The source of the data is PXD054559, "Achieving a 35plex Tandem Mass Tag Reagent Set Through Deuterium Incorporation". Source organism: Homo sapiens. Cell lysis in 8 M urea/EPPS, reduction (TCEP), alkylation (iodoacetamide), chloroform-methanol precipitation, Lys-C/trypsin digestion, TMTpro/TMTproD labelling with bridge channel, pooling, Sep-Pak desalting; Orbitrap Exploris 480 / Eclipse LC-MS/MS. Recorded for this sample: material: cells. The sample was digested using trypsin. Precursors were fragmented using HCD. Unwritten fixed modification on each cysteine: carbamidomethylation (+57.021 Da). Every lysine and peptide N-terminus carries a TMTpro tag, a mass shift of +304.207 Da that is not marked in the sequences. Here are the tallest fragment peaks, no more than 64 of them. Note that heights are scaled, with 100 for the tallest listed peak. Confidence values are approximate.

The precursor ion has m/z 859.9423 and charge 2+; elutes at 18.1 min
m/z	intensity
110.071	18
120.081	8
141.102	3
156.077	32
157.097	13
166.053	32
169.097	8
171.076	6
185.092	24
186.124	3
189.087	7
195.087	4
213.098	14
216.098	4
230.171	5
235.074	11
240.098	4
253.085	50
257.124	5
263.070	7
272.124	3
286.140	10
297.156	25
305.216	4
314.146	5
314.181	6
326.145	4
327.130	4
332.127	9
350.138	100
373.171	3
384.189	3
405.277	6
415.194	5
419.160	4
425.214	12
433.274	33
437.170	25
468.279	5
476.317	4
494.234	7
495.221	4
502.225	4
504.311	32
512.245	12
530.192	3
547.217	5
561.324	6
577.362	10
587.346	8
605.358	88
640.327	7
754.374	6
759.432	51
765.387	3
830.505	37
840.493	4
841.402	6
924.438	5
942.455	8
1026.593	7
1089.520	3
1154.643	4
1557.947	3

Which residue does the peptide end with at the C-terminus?
Methionine (M)

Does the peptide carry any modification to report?
Yes. The peptide carries the following: oxidation on M14.

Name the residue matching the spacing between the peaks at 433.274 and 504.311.
The match is alanine (A): gap 71.037, residue mass 71.037.

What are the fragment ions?
141.10: internal PA-CO
157.10: internal GV
166.05: y1
169.10: internal PA
185.09: internal SP
189.09: y2-CH4SO
216.10: internal QS
235.07: y2-H2O
253.09: y2
257.12: internal QQ
272.12: internal SPS
286.14: y3-CH4SO
297.16: internal PAQ
305.22: tag ion
332.13: y3-H2O
350.14: y3
373.17: y4-CH4SO
405.28: a1
415.19: internal AQQS
419.16: y4-H2O
425.21: internal PAQQ
433.27: b1
437.17: y4
476.32: a2
504.31: b2
512.25: internal PAQQS
547.22: y5-H2O
577.36: a3
587.35: b3-H2O
605.36: b3
759.43: b5
840.49: b6-H2O
1026.59: b8
1154.64: b9

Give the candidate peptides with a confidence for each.
#1 QATPGVPAQQSPSM(ox), 99%

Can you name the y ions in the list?
y1, y2, y3 and y4.

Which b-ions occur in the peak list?
b1, b2, b3, b5, b8 and b9.